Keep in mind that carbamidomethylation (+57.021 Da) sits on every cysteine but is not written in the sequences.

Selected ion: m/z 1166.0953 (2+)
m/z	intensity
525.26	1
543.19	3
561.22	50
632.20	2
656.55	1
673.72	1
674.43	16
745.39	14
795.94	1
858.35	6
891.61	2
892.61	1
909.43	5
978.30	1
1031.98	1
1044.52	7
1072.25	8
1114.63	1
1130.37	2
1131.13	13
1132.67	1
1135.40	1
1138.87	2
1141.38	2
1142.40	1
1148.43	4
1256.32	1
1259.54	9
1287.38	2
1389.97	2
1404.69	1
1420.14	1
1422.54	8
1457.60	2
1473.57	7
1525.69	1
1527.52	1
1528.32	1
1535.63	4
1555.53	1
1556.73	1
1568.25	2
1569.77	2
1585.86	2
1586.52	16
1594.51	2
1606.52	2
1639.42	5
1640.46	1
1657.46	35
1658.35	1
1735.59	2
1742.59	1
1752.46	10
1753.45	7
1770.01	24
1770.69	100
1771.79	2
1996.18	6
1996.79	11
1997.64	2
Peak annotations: 561.22 -> y5, 674.43 -> y6 +L, 745.39 -> y7 +A, 858.35 -> y8 +L, 1259.54 -> y11 +SQW, 1422.54 -> y12 +Y, 1535.63 -> y13 +L, 1606.52 -> y14 +A, 909.43 -> b9, 1072.25 -> b10 +Y, 1287.38 -> b12 +SQ, 1473.57 -> b13 +W, 1586.52 -> b14 +L, 1657.46 -> b15 +A, 1770.69 -> b16 +L, 1996.79 -> b18 +PE, 543.19 -> y5-H2O, 1658.35 -> b15+i, 1771.79 -> b16+i, 1997.64 -> b18+i
Best candidate: ENPALAEALYSQWLALPETSK
Match probability: 99%
Modifications: none; Bond coverage: 10 of 20; Residues the ladder does not order: E1-E7, S11-Q12, P17-E18, T19-K21

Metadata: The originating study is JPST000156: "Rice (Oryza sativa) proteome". The sample under study is from Oryza sativa. Shotgun proteogenomics of undifferentiated cultured rice cells to build a proteome database that maps peptides to the rice genome and finds novel gene features. Tryptic digests were analysed unfractionated or after strong cation exchange or isoelectric focusing fractionation. Tryptic digests of cultured rice cell proteins, optionally fractionated by SCX or IEF; nanoLC-MS/MS on an LTQ Orbitrap hybrid ion trap-orbitrap. Digestion protease: trypsin. Measurements were performed with LTQ Orbitrap as the instrument. Fragment masses are of low resolution, good to about 0.5 m/z.